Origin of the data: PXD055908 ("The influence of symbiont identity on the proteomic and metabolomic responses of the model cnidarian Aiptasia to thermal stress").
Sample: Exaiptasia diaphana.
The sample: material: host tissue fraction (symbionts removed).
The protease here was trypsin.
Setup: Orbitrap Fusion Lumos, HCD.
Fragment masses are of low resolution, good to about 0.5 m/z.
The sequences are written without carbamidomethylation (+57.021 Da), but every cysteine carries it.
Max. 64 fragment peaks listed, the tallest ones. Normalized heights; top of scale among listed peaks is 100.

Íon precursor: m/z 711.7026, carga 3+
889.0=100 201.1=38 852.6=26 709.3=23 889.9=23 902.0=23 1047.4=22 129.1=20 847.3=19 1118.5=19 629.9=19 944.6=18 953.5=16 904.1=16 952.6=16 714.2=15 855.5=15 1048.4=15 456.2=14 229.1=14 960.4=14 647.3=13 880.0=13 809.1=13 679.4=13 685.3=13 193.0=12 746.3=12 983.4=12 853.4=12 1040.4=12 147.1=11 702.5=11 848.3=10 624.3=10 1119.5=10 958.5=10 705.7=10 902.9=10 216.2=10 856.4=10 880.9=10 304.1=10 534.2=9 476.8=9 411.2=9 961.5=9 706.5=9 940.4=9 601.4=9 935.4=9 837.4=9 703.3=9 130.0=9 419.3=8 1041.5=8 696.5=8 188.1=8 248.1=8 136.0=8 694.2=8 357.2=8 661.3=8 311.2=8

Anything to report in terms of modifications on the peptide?
No modifications to list.

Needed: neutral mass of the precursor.
The value is 2132.086 Da, the product of (m/z − 1.00728) and 3.

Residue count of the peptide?
The peptide has 18 residues.

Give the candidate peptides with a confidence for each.
1. DLQPDRLTLEDKSCTLTK (99%)

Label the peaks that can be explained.
y_1 at 147.1, y_2 at 248.1, y_6 at 709.3, y_7 at 837.4, y_8 at 952.6, y_8^2 at 476.8, y_15^2 at 889.0, b_2 at 229.1, b_3 at 357.2, y_1-18 at 129.1, a_2 at 201.1

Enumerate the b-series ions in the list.
b2 and b3.

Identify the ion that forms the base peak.
The signal at m/z 889.0 is annotated y_15^2: the last 15 residues (PDRLTLEDKSCTLTK), charge 2+.